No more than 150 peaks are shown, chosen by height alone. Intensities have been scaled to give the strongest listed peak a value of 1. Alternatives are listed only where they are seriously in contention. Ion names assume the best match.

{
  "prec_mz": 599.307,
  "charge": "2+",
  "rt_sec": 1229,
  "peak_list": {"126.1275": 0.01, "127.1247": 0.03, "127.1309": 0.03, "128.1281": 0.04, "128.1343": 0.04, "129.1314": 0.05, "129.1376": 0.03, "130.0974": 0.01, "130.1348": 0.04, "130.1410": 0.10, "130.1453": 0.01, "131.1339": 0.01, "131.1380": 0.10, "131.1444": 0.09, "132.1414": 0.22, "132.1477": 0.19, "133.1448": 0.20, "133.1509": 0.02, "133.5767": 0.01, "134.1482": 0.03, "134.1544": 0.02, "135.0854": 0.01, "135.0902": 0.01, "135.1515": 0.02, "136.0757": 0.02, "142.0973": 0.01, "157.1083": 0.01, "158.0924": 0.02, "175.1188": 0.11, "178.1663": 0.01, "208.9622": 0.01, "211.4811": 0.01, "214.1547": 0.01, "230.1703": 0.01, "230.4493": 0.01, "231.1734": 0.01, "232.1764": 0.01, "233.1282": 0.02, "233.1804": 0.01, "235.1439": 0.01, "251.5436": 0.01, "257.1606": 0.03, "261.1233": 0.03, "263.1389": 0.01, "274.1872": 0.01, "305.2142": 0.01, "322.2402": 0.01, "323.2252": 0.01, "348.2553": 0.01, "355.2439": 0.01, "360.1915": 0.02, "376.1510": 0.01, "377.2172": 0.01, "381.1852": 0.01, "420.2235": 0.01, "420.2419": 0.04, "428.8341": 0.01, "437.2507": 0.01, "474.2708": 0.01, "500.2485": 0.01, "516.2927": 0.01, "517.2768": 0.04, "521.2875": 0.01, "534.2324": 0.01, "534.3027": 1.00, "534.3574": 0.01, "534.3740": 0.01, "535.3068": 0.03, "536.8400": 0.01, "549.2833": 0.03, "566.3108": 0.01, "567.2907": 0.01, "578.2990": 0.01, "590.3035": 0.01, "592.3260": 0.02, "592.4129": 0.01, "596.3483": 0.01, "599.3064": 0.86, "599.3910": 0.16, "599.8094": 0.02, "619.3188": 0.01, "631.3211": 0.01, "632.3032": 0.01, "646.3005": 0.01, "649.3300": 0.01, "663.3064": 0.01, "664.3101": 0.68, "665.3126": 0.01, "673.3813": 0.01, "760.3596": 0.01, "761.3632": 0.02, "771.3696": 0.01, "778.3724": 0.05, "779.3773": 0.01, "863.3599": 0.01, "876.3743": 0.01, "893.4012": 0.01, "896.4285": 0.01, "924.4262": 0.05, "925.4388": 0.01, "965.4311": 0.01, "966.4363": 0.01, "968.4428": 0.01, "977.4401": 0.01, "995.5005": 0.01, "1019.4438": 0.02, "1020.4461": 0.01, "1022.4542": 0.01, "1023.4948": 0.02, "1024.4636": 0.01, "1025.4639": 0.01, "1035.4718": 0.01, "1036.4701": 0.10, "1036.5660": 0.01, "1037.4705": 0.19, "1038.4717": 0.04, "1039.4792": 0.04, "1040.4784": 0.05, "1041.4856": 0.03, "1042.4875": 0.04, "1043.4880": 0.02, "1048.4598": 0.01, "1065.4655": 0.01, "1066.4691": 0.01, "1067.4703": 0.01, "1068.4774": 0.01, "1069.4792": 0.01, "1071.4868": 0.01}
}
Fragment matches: 175.1188 y1 +R, 274.1872 y2 +V, 437.2507 y3 +Y, 534.3027 y4 +P, 649.3300 y5 +D, 778.3724 y6 +E, 420.2419 b1 +[+304.2071]-D, 549.2833 b2 +E, 664.3101 b3 +D, 761.3632 b4 +P, 924.4262 b5 +Y, 1023.4948 b6 +V, 157.1083 y1-H2O, 158.0924 y1-NH3, 257.1606 y2-NH3, 420.2235 y3-NH3, 516.2927 y4-H2O, 517.2768 y4-NH3, 631.3211 y5-H2O, 632.3032 y5-NH3, 760.3596 y6-H2O, 646.3005 b3-H2O, 521.2875 a2, 896.4285 a5, 995.5005 a6, 590.3035 p-H2O^2, 599.3064 p^2, 233.1282 internal-PY-CO, 235.1439 internal-YV-CO, 261.1233 internal-PY, 263.1389 internal-YV, 360.1915 internal-PYV, 376.1510 internal-DPY, 136.0757 Imm-Y, 305.2142 cleaved tag, 126.1275 reporter, 127.1247 reporter, 127.1309 reporter, 128.1281 reporter, 128.1343 reporter, 129.1314 reporter, 129.1376 reporter, 130.1348 reporter, 130.1410 reporter, 130.1453 reporter, 131.1339 reporter, 131.1380 reporter, 131.1444 reporter, 132.1414 reporter, 132.1477 reporter, 133.1448 reporter, 133.1509 reporter, 134.1482 reporter, 134.1544 reporter, 135.1515 reporter, 535.3068 y4 isotope, 599.8094 p^2 isotope, 665.3126 b3 isotope, 779.3773 y6 isotope
Best candidate: [+304.2071]-DEDPYVR
Match probability: 99%
Next best: -
Calculated monoisotopic mass: 1196.5998 Da; Share of listed intensity explained: 82%; Bond coverage: 6 of 6; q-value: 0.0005; Neutral mass: 1196.599 Da; Order not shown by the fragments: none

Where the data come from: Sampled organism(s): Mus musculus. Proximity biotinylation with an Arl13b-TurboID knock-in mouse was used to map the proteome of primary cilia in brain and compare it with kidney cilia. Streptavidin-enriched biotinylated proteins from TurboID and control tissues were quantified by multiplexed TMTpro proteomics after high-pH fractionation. Sample conditions: extract: streptavidin-enriched biotinylated proteins; fraction: fraction 10. Proteins were cut into peptides with trypsin. The method of fragmentation was HCD.